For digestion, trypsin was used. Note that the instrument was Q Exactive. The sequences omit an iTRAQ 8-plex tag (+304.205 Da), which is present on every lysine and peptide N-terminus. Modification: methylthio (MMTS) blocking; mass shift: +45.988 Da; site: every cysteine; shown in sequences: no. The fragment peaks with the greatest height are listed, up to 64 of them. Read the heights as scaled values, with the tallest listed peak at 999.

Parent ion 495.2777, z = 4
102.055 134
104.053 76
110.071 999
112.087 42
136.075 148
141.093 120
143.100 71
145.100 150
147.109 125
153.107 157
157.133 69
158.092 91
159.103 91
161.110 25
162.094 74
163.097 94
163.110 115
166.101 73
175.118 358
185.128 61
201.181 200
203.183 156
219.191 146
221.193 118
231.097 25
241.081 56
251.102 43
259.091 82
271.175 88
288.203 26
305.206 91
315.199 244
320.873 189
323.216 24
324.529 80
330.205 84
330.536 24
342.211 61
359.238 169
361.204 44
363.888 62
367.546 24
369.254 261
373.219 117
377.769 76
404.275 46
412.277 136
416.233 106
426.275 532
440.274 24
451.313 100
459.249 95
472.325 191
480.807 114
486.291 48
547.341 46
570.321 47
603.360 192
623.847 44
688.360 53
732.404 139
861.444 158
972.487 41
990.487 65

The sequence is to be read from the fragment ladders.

The precursor appears at m/z 495.2777 with charge 4+; its neutral mass is 1977.082 Da.

y-ion ladder, read starting at the C-terminus, from H2O plus a proton (19.018):
y1 175.118: +156.100 = R
y2 288.203: +113.085 = L/I
y3 359.238: +71.035 = A
y4 472.325: +113.087 = L/I
y5 603.360: +131.035 = M
y6 732.404: +129.044 = E
y7 861.444: +129.040 = E
y8 990.487: +129.043 = E
Step from the last y ion to MH+: 987.60 = an unread stretch

These singly charged ions give only part of the sequence: <gap 987.60>EEEMLALR. L is written for L/I.

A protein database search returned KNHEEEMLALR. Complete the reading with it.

987.60 = [iTRAQ8plex]-K[iTRAQ8plex]NH (calculated 987.608)
The peptide's calculated mass is 1977.093 Da.

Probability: 99%
What each peak is:
m/z 110.07: Imm-H
m/z 426.28: b2^2
m/z 175.12: y1
m/z 369.25: b1^2
m/z 603.36: y5
m/z 472.33: y4
m/z 359.24: y3
m/z 861.44: y7
m/z 732.40: y6
m/z 102.06: Imm-E
m/z 373.22: b4^3
m/z 416.23: b5^3
m/z 459.25: b6^3
m/z 158.09: y1-NH3
m/z 271.18: y2-NH3
m/z 330.21: b3^3
m/z 259.09: internal EE
m/z 104.05: Imm-M
m/z 157.13: internal LA-CO
m/z 990.49: y8
m/z 185.13: internal LA
m/z 342.21: y3-NH3
m/z 241.08: internal EE-H2O
m/z 688.36: b6^2
m/z 486.29: b3-NH3^2
m/z 623.85: b5^2
m/z 112.09: Imm-R-NH3
m/z 972.49: y8-H2O
m/z 288.20: y2
m/z 231.10: internal EE-CO